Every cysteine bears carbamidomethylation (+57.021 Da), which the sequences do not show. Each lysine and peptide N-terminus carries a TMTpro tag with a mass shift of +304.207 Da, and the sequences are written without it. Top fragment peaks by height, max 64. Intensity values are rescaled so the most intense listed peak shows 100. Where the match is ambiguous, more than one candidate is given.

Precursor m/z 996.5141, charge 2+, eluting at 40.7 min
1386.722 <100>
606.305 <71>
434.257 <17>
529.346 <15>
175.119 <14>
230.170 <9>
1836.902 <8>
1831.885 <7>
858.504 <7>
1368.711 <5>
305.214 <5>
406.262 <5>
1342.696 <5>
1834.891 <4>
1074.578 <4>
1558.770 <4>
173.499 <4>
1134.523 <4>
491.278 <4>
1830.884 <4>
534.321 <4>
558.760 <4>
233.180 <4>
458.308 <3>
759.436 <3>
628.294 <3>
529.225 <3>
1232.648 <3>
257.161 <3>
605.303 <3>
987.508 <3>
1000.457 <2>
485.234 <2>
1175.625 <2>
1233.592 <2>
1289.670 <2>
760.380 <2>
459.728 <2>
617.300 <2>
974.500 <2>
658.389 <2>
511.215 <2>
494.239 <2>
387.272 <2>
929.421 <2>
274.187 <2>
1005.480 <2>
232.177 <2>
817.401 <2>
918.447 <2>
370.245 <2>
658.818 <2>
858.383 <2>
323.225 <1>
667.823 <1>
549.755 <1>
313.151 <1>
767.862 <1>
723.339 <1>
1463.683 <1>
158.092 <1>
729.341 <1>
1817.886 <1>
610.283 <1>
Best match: EGDPGGTSEVTEAALVR (0.99)
Formula: C77[13C]7H139N21[15N]2O32; Calculated mass: 1991.0132 Da; Precursor error: +0.2 ppm; Intensity explained: 77%; Bond coverage: 16 of 16; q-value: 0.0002; Protein match: Tubulin gamma complex component 3 (Tubgcp3, A0A8I6GLP6); Species: Rattus norvegicus; Neutral mass: 1991.014 Da
Ion assignments: 158.092 [y1-NH3] | 175.119 [y1] | 257.161 [y2-NH3] | 274.187 [y2] | 305.214 [whole tag] | 313.151 [int. PGGT] | 370.245 [y3-NH3] | 387.272 [y3] | 406.262 [a1] | 434.257 [b1] | 458.308 [y4] | 491.278 [b2] | 529.225 [int. PGGTSE] | 529.346 [y5] | 606.305 [b3] | 658.389 [y6] | 759.436 [y7] | 760.380 [b5] | 817.401 [b6] | 858.504 [y8] | 918.447 [b7] | 987.508 [prec-H2O²⁺] | 1005.480 [b8] | 1074.578 [y10] | 1134.523 [b9] | 1175.625 [y11] | 1232.648 [y12] | 1233.592 [b10] | 1289.670 [y13] | 1368.711 [y14-H2O] | 1386.722 [y14] | 1463.683 [b12] | 1558.770 [y16]

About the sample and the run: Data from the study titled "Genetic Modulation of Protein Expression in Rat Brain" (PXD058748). Sample organism: Rattus norvegicus. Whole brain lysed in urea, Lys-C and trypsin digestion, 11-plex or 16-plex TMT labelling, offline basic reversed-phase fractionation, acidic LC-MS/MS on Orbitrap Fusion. Sample conditions: material: whole brain. The digest was prepared with trypsin. MS2 spectra: HCD, acquired on Orbitrap Fusion.